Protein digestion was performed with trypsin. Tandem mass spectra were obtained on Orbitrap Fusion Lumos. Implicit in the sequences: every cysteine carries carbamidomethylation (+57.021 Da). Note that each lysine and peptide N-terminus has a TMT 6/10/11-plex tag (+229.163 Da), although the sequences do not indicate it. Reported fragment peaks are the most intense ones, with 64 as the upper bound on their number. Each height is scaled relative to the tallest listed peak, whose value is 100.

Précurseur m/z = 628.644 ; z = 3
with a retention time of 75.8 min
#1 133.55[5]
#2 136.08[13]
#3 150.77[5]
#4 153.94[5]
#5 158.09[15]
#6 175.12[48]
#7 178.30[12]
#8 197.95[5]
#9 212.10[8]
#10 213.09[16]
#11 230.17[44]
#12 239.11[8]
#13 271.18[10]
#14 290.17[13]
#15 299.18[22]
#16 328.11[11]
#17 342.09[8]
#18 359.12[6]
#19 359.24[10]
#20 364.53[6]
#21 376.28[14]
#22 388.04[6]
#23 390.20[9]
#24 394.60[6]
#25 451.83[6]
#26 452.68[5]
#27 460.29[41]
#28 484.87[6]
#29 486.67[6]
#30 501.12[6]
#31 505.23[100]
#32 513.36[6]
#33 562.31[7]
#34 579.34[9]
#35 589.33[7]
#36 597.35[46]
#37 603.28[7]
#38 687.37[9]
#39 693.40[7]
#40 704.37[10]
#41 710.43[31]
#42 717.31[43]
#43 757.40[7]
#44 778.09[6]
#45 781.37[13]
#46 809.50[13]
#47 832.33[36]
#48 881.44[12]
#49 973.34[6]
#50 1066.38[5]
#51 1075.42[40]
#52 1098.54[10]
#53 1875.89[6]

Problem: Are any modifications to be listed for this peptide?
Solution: No modification to report.

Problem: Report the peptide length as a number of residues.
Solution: 14 residues long.

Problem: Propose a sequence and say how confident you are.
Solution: CDPDDQDVIHTALR
Confidence: 0.99
Close rivals: n/a

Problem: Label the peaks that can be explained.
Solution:
y1	175.12
y3	359.24
y4	460.29
y5	597.35
y5²⁺	299.18
y6	710.43
y7	809.50
b1	390.20
b2	505.23
b4	717.31
b5	832.33
b7	1075.42
y1-NH3	158.09
y2-NH3	271.18
y5-H2O	579.34
y5-H2O²⁺	290.17
y6-NH3	693.40
internal DP	213.09
internal HT	239.11
internal DPD	328.11
internal DDQ	359.12
tag ion	230.17

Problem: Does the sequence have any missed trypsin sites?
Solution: None were missed.